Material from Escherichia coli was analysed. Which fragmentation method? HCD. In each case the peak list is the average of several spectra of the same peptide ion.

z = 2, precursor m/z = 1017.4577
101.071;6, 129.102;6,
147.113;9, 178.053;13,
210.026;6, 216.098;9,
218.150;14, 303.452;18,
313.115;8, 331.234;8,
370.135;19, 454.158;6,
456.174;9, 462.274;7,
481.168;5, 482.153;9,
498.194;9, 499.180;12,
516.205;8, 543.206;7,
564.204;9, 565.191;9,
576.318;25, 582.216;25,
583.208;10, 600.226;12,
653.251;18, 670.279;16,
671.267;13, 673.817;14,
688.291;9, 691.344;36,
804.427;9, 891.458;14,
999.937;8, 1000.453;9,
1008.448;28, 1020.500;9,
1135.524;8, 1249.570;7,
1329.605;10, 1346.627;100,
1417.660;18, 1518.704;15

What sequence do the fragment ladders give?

At charge 2+, a precursor m/z of 1017.4577 gives a neutral mass of 2032.901 Da.

From the C-terminus, the y series, with water plus one proton (19.018) as its origin:
y1 147.113: +128.095 = K
y2 218.150: +71.037 = A
y3 331.234: +113.084 = L/I
y4 462.274: +131.040 = M
y5 576.318: +114.044 = N
y6 691.344: +115.026 = maybe D
y7 804.427: +113.083 = L/I
y8 891.458: +87.031 = S
y9 1020.500: +129.042 = E
y10 1135.524: +115.024 = D
y11 1249.570: +114.046 = N
y12 1346.627: +97.057 = P
y13 1417.660: +71.033 = A
y14 1518.704: +101.044 = T
MH+ - last y ion: 515.20 = a gap, left open

Start at 1.007 (a proton) and follow the b series from the N-terminus:
b2 216.098: +215.091 = a gap that may be N + T, or Q + S (this step gives no order)
b(n) 516.205: +300.107 = a gap that may be H + Y, or N + W (this step gives no order)
b(n) 688.291: +172.086 = a gap that may be A + T (this step gives no order)

These singly charged ions give only part of the sequence: [gap 215.091][gap 300.107]TAPNDESL[gap 115.026]NMLAK. Mass does not tell L from I, so L stands for either.

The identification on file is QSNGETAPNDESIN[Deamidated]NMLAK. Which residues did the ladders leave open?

215.091 Da is QS, whose residues add up to 215.091.
300.107 Da is NGE, whose residues add up to 300.107.
115.026 Da is N[Deamidated], whose residues add up to 115.027.
Total: 2032.901 Da calculated, 2032.901 Da from the precursor.

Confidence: probable, 90%
Close rivals: QSNGETAPNDESINN[Deamidated]MLAK (unlikely, 5%)
Interpreted peaks (top candidate): {"101.071": "a_1", "129.102": "y_1-H2O", "147.113": "y_1", "216.098": "b_2", "218.150": "y_2", "313.115": "b_3-NH3", "331.234": "y_3", "370.135": "b_4-NH3", "456.174": "internal PNDE", "462.274": "y_4", "498.194": "b_5-H2O", "499.180": "b_5-NH3", "516.205": "b_5", "543.206": "internal PNDES", "576.318": "y_5", "600.226": "b_6-NH3", "670.279": "b_7-H2O", "671.267": "b_7-NH3", "673.817": "y_12++", "688.291": "b_7", "691.344": "y_6", "804.427": "y_7", "891.458": "y_8", "1008.448": "precursor-H2O++", "1020.500": "y_9", "1135.524": "y_10", "1249.570": "y_11", "1329.605": "y_12-NH3", "1346.627": "y_12", "1417.660": "y_13", "1518.704": "y_14"}